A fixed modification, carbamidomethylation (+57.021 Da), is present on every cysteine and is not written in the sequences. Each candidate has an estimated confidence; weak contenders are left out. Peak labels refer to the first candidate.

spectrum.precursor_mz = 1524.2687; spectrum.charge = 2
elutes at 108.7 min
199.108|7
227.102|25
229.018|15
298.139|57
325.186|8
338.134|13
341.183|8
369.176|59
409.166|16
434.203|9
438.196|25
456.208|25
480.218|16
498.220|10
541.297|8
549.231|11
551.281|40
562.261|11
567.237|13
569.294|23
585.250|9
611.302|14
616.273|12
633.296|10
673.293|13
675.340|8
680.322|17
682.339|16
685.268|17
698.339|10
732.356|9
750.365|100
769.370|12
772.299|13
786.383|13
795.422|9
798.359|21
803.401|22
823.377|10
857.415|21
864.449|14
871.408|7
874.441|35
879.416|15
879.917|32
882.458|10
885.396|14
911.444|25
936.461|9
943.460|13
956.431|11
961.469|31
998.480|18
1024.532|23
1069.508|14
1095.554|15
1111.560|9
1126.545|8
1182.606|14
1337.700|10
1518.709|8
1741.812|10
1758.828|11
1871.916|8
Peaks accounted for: y7 at 750.365; int PEAA at 369.176; int PEA at 298.139; b9 at 874.441; b10 at 961.469; int PEAAS at 456.208; int PEAASI at 569.294; b8 at 803.401; b9-NH3 at 857.415; y8 at 879.416; b10-H2O at 943.460; b7-NH3 at 673.293; b8-NH3 at 786.383; b6-NH3 at 616.273; b5 at 562.261; b17 at 1758.828; b17-NH3 at 1741.812; b6 at 633.296; b4 at 434.203; y7-H2O at 732.356; b18 at 1871.916
Best match: QAAYQAGLASPENSEQLIIALEPEAASIY (high, 90%)
PTMs: none | Precursor mass error: +3.1 ppm | Explained intensity: 45% | Protein: Heat shock 70 kDa protein 12A (HSPA12A, O43301) | Location: 217-245 | Organism: Homo sapiens | Specificity: one end was not made by the enzyme | Stretches of unproven order: Q1-Y4, G7-L8, P11-L17, I19-L21, P23-Y29

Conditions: The sample was taken from Homo sapiens. Conditions of this sample: material: frontal cortex; clinical group: Alzheimer's disease. The digest was prepared with trypsin. Acquisition: HCD on Orbitrap Eclipse.